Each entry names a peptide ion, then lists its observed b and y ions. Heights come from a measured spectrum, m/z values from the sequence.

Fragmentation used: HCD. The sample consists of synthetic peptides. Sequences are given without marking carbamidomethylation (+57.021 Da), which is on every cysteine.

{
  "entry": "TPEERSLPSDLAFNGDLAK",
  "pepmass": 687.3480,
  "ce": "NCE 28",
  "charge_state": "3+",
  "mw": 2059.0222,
  "productMz": [147.1128, 199.1077, 218.1499, 328.1503, 331.2340, 350.6667, 382.7005, 407.2087, 418.2191, 446.2609, 455.7351, 474.7611, 499.2511, 503.2824, 556.7646, 613.2940, 617.3253, 624.3170, 648.8251, 700.3260, 722.3594, 764.3937, 802.4255, 813.4101, 835.4308, 865.4050, 866.9468, 931.4681, 948.5149, 979.9945, 997.4949, 1063.5419, 1112.5219, 1150.5739, 1225.6060, 1247.6266, 1296.6431],
  "I": [6.0, 10.0, 7.0, 2.0, 8.0, 4.0, 8.0, 11.0, 3.0, 2.0, 6.0, 3.0, 6.0, 16.0, 86.0, 41.0, 46.0, 25.0, 20.0, 5.0, 3.0, 100.0, 2.0, 49.0, 80.0, 3.0, 7.0, 21.0, 15.0, 11.0, 3.0, 9.0, 37.0, 8.0, 6.0, 8.0, 7.0],
  "assignment": ["y1", "b2", "y2", "b3", "y3", "b6^2+", "y7^2+", "b7^2+", "y8^2+", "y4", "b8^2+", "y9^2+", "b9^2+", "y5", "b10^2+", "b5", "y6", "y12^2+", "b12^2+", "b6", "b13^2+", "y7", "y15^2+", "b7", "y8", "b16^2+", "y16^2+", "y17^2+", "y9", "y18^2+", "b9", "y10", "b10", "y11", "b11", "y12", "b12"]
}

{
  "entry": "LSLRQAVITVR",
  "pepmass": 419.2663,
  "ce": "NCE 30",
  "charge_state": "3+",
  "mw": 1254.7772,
  "productMz": [175.1190, 201.1234, 274.1874, 299.6872, 335.2057, 375.2350, 470.3085, 471.7958, 488.3191, 528.3378, 571.8538, 587.3875, 598.3671, 658.4246, 669.4042, 768.4727, 786.4832],
  "I": [12.0, 8.0, 4.0, 1.0, 2.0, 28.0, 4.0, 4.0, 46.0, 39.0, 100.0, 9.0, 4.0, 4.0, 22.0, 14.0, 4.0],
  "assignment": ["y1", "b2", "y2", "b5^2+", "b6^2+", "y3", "b4", "y8^2+", "y4", "y9^2+", "y10^2+", "y5", "b5", "y6", "b6", "b7", "y7"]
}

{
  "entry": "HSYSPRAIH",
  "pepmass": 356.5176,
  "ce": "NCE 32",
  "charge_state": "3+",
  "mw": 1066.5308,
  "productMz": [156.0768, 225.0982, 269.1608, 297.1795, 340.1979, 340.6956, 364.6774, 388.1616, 400.1959, 422.2272, 465.7432, 475.1936, 593.3518, 680.3839],
  "I": [100.0, 17.0, 7.0, 12.0, 8.0, 8.0, 17.0, 7.0, 11.0, 5.0, 9.0, 5.0, 32.0, 41.0],
  "assignment": ["y1", "b2", "y2", "y5^2+", "y3", "y6^2+", "b6^2+", "b3", "b7^2+", "y7^2+", "y8^2+", "b4", "y5", "y6"]
}

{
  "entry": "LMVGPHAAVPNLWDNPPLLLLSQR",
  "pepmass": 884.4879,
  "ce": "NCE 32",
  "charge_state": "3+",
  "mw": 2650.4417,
  "productMz": [175.1190, 245.1318, 303.1775, 390.2096, 470.3029, 487.2680, 503.2936, 518.8293, 544.2895, 600.8315, 616.3777, 633.3643, 635.3334, 693.8712, 706.3705, 729.4617, 751.3846, 777.4076, 808.4061, 842.5458, 856.9325, 876.4760, 939.5986, 973.5288, 1036.6514, 1087.5717, 1150.6942, 1200.6558, 1265.7212, 1386.7351, 1451.8005, 1501.7621, 1615.8049],
  "I": [7.0, 6.0, 4.0, 16.0, 10.0, 4.0, 17.0, 76.0, 9.0, 8.0, 20.0, 2.0, 5.0, 4.0, 14.0, 19.0, 1.0, 34.0, 3.0, 9.0, 2.0, 100.0, 79.0, 2.0, 86.0, 34.0, 28.0, 32.0, 28.0, 3.0, 5.0, 5.0, 9.0],
  "assignment": ["y1", "b2", "y2", "y3", "y8^2+", "b10^2+", "y4", "y9^2+", "b11^2+", "b12^2+", "y5", "y11^2+", "b6", "b13^2+", "b7", "y6", "b14^2+", "b8", "b15^2+", "y7", "b16^2+", "b9", "y8", "b10", "y9", "b11", "y10", "b12", "y11", "b13", "y12", "b14", "b15"]
}

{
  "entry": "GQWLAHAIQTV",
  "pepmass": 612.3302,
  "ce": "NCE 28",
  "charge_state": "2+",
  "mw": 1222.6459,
  "productMz": [110.0706, 118.0863, 186.0873, 219.1339, 347.1925, 372.1666, 439.2376, 460.2766, 485.2507, 503.2669, 519.7902, 553.7907, 556.2878, 668.3726, 693.3467, 739.4097, 764.3839, 852.4938, 877.4679, 1005.5265, 1038.5731, 1106.5741],
  "I": [3.0, 22.0, 64.0, 100.0, 16.0, 30.0, 7.0, 2.0, 7.0, 10.0, 2.0, 13.0, 6.0, 9.0, 15.0, 19.0, 47.0, 17.0, 86.0, 80.0, 47.0, 9.0],
  "assignment": ["immonium H", "y1", "b2", "y2", "y3", "b3", "b8^2+", "y4", "b4", "b9^2+", "y9^2+", "b10^2+", "b5", "y6", "b6", "y7", "b7", "y8", "b8", "b9", "y9", "b10"]
}

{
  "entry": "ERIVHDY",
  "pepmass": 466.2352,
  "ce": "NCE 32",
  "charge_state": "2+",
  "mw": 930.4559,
  "productMz": [182.0812, 286.1510, 297.1081, 318.1848, 375.6983, 399.2350, 401.7140, 434.1670, 498.3035, 533.2354, 635.3624, 646.3195, 750.3893],
  "I": [24.0, 13.0, 24.0, 51.0, 78.0, 13.0, 6.0, 14.0, 100.0, 2.0, 36.0, 2.0, 11.0],
  "assignment": ["y1", "b2", "y2", "b5^2+", "b6^2+", "b3", "y6^2+", "y3", "b4", "y4", "b5", "y5", "b6"]
}

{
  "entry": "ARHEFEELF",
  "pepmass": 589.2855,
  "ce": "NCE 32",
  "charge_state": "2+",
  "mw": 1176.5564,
  "productMz": [166.0863, 228.1455, 247.6271, 279.1703, 321.1613, 365.2044, 385.6826, 450.2039, 494.2470, 506.7460, 641.3154, 770.3580, 899.4006, 950.4254, 1012.4847],
  "I": [30.0, 5.0, 3.0, 14.0, 10.0, 6.0, 39.0, 82.0, 18.0, 11.0, 14.0, 29.0, 100.0, 1.0, 16.0],
  "assignment": ["y1", "b2", "b4^2+", "y2", "b5^2+", "b3", "b6^2+", "b7^2+", "b4", "b8^2+", "b5", "b6", "b7", "y7", "b8"]
}

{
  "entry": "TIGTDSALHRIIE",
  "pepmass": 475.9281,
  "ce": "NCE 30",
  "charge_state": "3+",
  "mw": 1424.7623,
  "productMz": [148.0604, 215.1390, 261.1445, 272.1605, 334.1979, 390.7400, 426.2585, 469.7745, 527.2880, 530.3297, 577.8118, 606.3226, 662.8646, 667.3886, 780.4727, 851.5098, 938.5418, 1053.5687],
  "I": [39.0, 19.0, 16.0, 2.0, 3.0, 3.0, 3.0, 12.0, 11.0, 13.0, 6.0, 100.0, 6.0, 30.0, 19.0, 8.0, 7.0, 6.0],
  "assignment": ["y1", "b2", "y2", "b3", "y5^2+", "y6^2+", "y7^2+", "y8^2+", "y9^2+", "y4", "y10^2+", "y11^2+", "y12^2+", "y5", "y6", "y7", "y8", "y9"]
}

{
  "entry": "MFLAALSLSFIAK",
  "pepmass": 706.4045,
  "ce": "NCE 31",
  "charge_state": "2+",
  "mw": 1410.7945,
  "productMz": [147.1128, 218.1499, 279.1162, 331.2340, 383.2289, 392.2002, 463.2374, 478.3024, 534.2745, 565.3344, 647.3585, 678.4185, 765.4505, 878.5346, 949.5717, 1020.6088, 1133.6929, 1280.7612],
  "I": [12.0, 19.0, 100.0, 15.0, 1.0, 42.0, 13.0, 19.0, 8.0, 29.0, 2.0, 24.0, 56.0, 39.0, 47.0, 55.0, 34.0, 4.0],
  "assignment": ["y1", "y2", "b2", "y3", "y7^2+", "b3", "b4", "y4", "b5", "y5", "b6", "y6", "y7", "y8", "y9", "y10", "y11", "y12"]
}

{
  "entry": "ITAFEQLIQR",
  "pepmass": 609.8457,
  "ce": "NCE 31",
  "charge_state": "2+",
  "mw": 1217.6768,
  "productMz": [175.1190, 215.1390, 286.1761, 303.1775, 393.7271, 416.2616, 433.2445, 467.2613, 502.7798, 529.3456, 553.3036, 562.2871, 657.4042, 690.3457, 786.4468, 803.4298, 916.5139, 933.5153, 1004.5524, 1105.6000],
  "I": [11.0, 27.0, 3.0, 18.0, 1.0, 22.0, 3.0, 6.0, 2.0, 20.0, 2.0, 2.0, 40.0, 3.0, 60.0, 2.0, 3.0, 61.0, 100.0, 32.0],
  "assignment": ["y1", "b2", "b3", "y2", "y6^2+", "y3", "b4", "y7^2+", "y8^2+", "y4", "y9^2+", "b5", "y5", "b6", "y6", "b7", "b8", "y7", "y8", "y9"]
}

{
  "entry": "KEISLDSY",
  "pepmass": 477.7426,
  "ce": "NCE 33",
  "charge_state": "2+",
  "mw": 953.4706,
  "productMz": [182.0812, 258.1448, 269.1132, 371.2289, 384.1401, 458.2609, 571.3450, 686.3719, 773.4039],
  "I": [100.0, 10.0, 40.0, 26.0, 2.0, 17.0, 21.0, 36.0, 14.0],
  "assignment": ["y1", "b2", "y2", "b3", "y3", "b4", "b5", "b6", "b7"]
}

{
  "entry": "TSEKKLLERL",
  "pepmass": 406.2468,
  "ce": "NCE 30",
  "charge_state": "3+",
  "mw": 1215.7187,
  "productMz": [132.1019, 189.0870, 265.6685, 288.2030, 318.1296, 322.2105, 344.2054, 386.2580, 417.2456, 450.3055, 514.8268, 530.3297, 543.3193, 558.3428, 574.3195, 643.4138, 771.5087, 899.6036],
  "I": [27.0, 24.0, 4.0, 12.0, 1.0, 1.0, 5.0, 12.0, 55.0, 46.0, 26.0, 89.0, 6.0, 100.0, 6.0, 60.0, 36.0, 5.0],
  "assignment": ["y1", "b2", "y4^2+", "y2", "b3", "y5^2+", "b6^2+", "y6^2+", "y3", "y7^2+", "y8^2+", "y4", "b9^2+", "y9^2+", "b5", "y5", "y6", "y7"]
}